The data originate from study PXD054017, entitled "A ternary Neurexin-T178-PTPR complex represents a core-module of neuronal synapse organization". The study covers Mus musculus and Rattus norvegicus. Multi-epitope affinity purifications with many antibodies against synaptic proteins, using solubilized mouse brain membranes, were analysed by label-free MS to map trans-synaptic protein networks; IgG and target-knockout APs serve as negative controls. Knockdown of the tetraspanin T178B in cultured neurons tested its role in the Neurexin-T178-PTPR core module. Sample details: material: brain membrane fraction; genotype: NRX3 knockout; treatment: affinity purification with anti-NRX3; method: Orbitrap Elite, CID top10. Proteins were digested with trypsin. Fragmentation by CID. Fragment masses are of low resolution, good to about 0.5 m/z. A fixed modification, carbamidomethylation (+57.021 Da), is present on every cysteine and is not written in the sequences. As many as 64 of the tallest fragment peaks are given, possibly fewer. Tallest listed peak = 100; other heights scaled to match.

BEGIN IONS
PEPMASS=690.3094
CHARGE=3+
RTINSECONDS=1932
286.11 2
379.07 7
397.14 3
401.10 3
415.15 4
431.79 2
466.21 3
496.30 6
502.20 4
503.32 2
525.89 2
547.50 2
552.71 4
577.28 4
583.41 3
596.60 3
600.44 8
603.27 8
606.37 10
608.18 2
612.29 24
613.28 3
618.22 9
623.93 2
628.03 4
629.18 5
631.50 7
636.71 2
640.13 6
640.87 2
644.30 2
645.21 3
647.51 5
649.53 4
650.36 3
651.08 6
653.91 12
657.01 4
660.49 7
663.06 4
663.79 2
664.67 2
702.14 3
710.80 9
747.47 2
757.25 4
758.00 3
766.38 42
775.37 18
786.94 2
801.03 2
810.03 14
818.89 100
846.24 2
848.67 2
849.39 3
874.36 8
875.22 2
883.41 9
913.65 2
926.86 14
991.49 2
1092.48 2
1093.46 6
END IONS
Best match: ESSEST(+27.99)NTTIEDEDTKVR - 0.85
Molecular formula: C81H133N23O40; Precursor error: -0.8 ppm; Neutral mass: 2067.906 Da
Ion assignments: 286.11 = b3-H2O; 415.15 = b4-H2O; 502.20 = b5-H2O; 600.44 = y5-H2O; 603.27 = y10²⁺; 618.22 = y5; 653.91 = y11²⁺; 710.80 = y12²⁺; 747.47 = y6; 766.38 = y13-H2O²⁺; 775.37 = y13²⁺; 810.03 = y14-H2O²⁺; 818.89 = y14²⁺; 874.36 = y15-H2O²⁺; 883.41 = y15²⁺; 926.86 = y16²⁺; 991.49 = y8